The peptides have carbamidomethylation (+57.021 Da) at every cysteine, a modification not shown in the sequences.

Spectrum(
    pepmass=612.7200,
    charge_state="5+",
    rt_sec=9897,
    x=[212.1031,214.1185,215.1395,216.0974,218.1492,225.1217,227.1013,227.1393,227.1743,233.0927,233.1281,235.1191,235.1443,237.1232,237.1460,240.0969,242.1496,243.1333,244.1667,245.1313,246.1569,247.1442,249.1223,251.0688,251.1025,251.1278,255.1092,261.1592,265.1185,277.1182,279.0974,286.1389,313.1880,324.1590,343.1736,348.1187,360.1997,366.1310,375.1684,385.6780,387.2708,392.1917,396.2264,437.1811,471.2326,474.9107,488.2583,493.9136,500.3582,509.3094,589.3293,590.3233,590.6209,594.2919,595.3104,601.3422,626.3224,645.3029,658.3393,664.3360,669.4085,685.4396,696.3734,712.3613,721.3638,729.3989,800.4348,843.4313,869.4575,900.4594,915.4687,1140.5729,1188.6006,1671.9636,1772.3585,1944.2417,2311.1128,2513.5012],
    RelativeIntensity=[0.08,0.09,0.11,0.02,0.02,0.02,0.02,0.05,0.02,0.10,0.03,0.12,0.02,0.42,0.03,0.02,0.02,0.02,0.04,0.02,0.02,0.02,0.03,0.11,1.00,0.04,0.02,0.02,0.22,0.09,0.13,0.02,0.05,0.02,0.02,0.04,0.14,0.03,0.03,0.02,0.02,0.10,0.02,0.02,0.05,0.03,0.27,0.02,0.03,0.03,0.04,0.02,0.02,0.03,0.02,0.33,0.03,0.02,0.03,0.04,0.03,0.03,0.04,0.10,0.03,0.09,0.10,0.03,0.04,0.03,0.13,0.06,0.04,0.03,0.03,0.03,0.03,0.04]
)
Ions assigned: y2 at 246.1569 | y3 at 360.1997 | y4 at 488.2583 | y5 at 601.3422 | y6 at 729.3989 | y7 at 800.4348 | y8 at 915.4687 | b2 at 279.0974 | b3 at 366.1310 | b10(2+) at 645.3029 | b22(3+) at 900.4594 | y3-NH3 at 343.1736 | y4-NH3 at 471.2326 | b3-H2O at 348.1187 | a2 at 251.1025 | int(IE-CO) at 215.1395 | int(SQ) at 216.0974 | int(IE-H2O) at 225.1217 | int(QI) at 242.1496 | int(IE) at 243.1333 | int(AQL) at 313.1880
Sequences that fit:
#1 DYSAYYRQIEELRSQIKDAQLQNAR isolated at M+1 [high]
Mods: none; Monoisotopic mass: 3057.5268 Da; Share of listed intensity explained: 49%; Taxon: Homo sapiens; Measured neutral mass: 3058.564 Da (M+1 peak); Residues whose order the peaks leave open: D1-Y2, A4-E10, E11-K17, A24-R25

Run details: Species: Homo sapiens. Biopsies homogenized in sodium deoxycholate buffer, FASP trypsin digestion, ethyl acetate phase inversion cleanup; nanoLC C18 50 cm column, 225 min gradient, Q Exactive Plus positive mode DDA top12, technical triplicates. Sample conditions: material: colon mucosa biopsy (sigmoid); clinical group: ulcerative colitis (non-inflamed tissue); method: nanoLC C18, Q Exactive Plus, positive DDA, label-free. Proteolysis: trypsin. The data were collected using HCD fragmentation.